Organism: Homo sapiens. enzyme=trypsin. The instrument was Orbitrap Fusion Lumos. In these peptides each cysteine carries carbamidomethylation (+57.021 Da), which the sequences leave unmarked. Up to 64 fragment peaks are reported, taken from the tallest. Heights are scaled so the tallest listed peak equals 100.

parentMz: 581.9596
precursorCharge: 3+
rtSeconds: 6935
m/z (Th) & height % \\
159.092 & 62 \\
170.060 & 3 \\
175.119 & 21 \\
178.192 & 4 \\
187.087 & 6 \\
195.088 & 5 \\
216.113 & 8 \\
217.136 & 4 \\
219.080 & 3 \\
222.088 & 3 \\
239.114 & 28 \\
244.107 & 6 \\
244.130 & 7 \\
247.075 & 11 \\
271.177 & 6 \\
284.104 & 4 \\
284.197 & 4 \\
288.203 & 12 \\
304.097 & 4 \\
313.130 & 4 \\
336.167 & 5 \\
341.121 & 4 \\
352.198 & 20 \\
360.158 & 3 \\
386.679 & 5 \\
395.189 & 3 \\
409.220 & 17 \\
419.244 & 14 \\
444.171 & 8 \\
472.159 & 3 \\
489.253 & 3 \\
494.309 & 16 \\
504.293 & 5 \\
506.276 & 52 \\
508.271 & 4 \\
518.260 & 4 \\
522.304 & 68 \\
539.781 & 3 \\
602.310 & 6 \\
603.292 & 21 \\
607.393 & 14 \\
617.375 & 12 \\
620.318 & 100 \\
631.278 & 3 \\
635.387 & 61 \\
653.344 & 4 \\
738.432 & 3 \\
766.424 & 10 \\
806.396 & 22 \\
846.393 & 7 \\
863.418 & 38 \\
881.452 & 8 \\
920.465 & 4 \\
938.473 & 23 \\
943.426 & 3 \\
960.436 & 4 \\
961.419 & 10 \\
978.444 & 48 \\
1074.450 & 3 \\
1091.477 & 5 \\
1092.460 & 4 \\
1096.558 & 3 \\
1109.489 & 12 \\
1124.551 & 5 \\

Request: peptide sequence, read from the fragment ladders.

The precursor has m/z 581.9596 and charge 3+, which gives a neutral mass of 1742.857 Da.

y ions, from the C-terminus, starting at water plus a proton (19.018):
y1 175.119: +156.101 = R
y2 288.203: +113.084 = L/I
y3 419.244: +131.041 = M
y4 506.276: +87.032 = S
y5 620.318: +114.042 = N
y6 806.396: +186.078 = W
y7 863.418: +57.022 = G
y8 978.444: +115.026 = D
y9 1109.489: +131.045 = M
MH+ exceeds the last y ion by 634.38, corresponding to residues left unassigned

b ions in order from the N-terminus, measured from a proton (1.007):
b2 239.114: +238.107 = a gap, perhaps H + T
b3 352.198: +113.084 = L/I
b4 409.220: +57.022 = G
b5 522.304: +113.084 = L/I
b6 635.387: +113.083 = L/I
b7 766.424: +131.037 = M
b8 881.452: +115.028 = D
b9 938.473: +57.021 = G
b10 1124.551: +186.078 = W

Result: <gap 238.107>LGLLMDGWNSMLR, incomplete where a mass is shown. Each L may be isoleucine.

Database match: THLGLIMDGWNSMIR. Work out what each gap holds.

TH accounts for the 238.107 gap (calc. 238.107).
Calculated mass 1742.860 Da; observed 1742.857 Da.

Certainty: 99%
Matched peaks: 175.119: y1 +R | 288.203: y2 +I | 419.244: y3 +M | 506.276: y4 +S | 620.318: y5 +N | 806.396: y6 +W | 863.418: y7 +G | 978.444: y8 +D | 1109.489: y9 +M | 239.114: b2 +TH | 352.198: b3 +L | 409.220: b4 +G | 522.304: b5 +L | 635.387: b6 +I | 766.424: b7 +M | 881.452: b8 +D | 938.473: b9 +G | 1124.551: b10 +W | 271.177: y2-NH3 | 489.253: y4-NH3 | 602.310: y5-H2O | 603.292: y5-NH3 | 395.189: y6-NH3^2+ | 846.393: y7-NH3 | 960.436: y8-H2O | 961.419: y8-NH3 | 1091.477: y9-H2O | 1092.460: y9-NH3 | 504.293: b5-H2O | 617.375: b6-H2O | 920.465: b9-H2O | 494.309: a5 | 607.393: a6 | 738.432: a7 | 1096.558: a10 | 216.113: internal-GW-CO | 219.080: internal-SM | 244.107: internal-GW | 247.075: internal-MD | 284.197: internal-LGL | 304.097: internal-MDG | 360.158: internal-IMD | 159.092: immonium W